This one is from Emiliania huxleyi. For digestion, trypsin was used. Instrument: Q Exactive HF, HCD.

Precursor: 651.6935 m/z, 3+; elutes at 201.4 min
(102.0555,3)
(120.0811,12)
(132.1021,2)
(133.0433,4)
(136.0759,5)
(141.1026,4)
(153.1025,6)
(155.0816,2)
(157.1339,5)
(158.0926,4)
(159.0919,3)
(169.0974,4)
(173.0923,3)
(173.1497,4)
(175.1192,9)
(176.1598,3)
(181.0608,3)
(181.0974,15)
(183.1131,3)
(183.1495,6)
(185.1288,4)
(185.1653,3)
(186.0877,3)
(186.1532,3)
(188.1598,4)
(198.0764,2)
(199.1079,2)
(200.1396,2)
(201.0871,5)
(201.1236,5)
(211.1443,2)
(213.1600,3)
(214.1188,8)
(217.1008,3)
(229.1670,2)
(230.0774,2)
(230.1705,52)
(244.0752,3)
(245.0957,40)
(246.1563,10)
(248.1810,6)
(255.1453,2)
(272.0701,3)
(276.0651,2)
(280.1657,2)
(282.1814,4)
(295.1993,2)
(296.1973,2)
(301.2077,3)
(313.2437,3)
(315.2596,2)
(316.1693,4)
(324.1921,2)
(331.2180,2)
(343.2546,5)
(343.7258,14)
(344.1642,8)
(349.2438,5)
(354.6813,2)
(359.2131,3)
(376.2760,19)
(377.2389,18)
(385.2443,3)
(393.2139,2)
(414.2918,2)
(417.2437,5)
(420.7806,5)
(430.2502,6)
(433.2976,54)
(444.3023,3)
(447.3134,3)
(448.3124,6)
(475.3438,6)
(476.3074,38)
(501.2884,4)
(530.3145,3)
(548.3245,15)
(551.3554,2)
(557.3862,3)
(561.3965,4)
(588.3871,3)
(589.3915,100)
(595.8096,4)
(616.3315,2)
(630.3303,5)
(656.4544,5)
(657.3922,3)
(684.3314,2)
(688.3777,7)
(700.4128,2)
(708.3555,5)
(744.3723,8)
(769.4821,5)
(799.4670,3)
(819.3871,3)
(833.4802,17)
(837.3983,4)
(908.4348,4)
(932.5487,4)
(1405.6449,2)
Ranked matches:
  (tmt)-FVIPM(ox)VLAEC(cam)DGK(tmt) - 99%
Modifications: a TMT 6/10/11-plex tag on the N-terminus, oxidation on M5, carbamidomethylation on C10 and a TMT 6/10/11-plex tag on K13; Backbone bonds with an ion: 11 of 12; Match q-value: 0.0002; Residues the ladder does not order: P4-M5
Explained peaks:
m/z 376.2760: y1+
m/z 433.2976: y2+
m/z 548.3245: y3+
m/z 708.3555: y4+
m/z 354.6813: y4++
m/z 837.3983: y5+
m/z 908.4348: y6+
m/z 377.2389: b1+
m/z 476.3074: b2+
m/z 589.3915: b3+
m/z 833.4802: b5+
m/z 932.5487: b6+
m/z 530.3145: y3-H2O+
m/z 819.3871: y5-H2O+
m/z 769.4821: b5-CH4SO+
m/z 349.2438: a1+
m/z 448.3124: a2+
m/z 561.3965: a3+
m/z 157.1339: int. LA-CO
m/z 173.0923: int. AE-CO
m/z 183.1495: int. IP-CO
m/z 185.1288: int. LA
m/z 185.1653: int. VI-CO
m/z 201.0871: int. AE
m/z 211.1443: int. IP
m/z 213.1600: int. VI
m/z 217.1008: int. PM(ox)-CO
m/z 245.0957: int. PM(ox)
m/z 276.0651: int. C(cam)D
m/z 344.1642: int. PM(ox)V
m/z 102.0555: imm. E
m/z 120.0811: imm. F
m/z 133.0433: imm. C(cam)
m/z 230.1705: cleaved tag